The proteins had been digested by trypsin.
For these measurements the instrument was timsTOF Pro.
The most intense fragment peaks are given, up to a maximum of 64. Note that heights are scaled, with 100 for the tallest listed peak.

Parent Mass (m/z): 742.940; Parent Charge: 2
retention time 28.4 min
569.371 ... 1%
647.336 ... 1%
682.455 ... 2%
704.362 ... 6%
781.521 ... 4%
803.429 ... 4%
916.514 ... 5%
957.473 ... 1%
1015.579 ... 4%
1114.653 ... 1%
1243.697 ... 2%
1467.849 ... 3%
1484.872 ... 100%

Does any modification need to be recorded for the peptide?
No, nothing to report.

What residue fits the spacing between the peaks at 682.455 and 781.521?
Gap: 99.066 | Match: valine (V) | Residue mass: 99.068

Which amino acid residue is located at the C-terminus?
Lysine, K.

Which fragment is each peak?
647.336 -> y6 | 704.362 -> y7 | 803.429 -> y8 | 916.514 -> y9 | 1015.579 -> y10 | 1114.653 -> y11 | 1243.697 -> y12 | 569.371 -> b5 | 682.455 -> b6 | 781.521 -> b7 | 1484.872 -> precursor

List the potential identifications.
#1 KLEVVLVGLENSGK | 99%

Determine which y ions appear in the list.
y6, y7, y8, y9, y10, y11 and y12.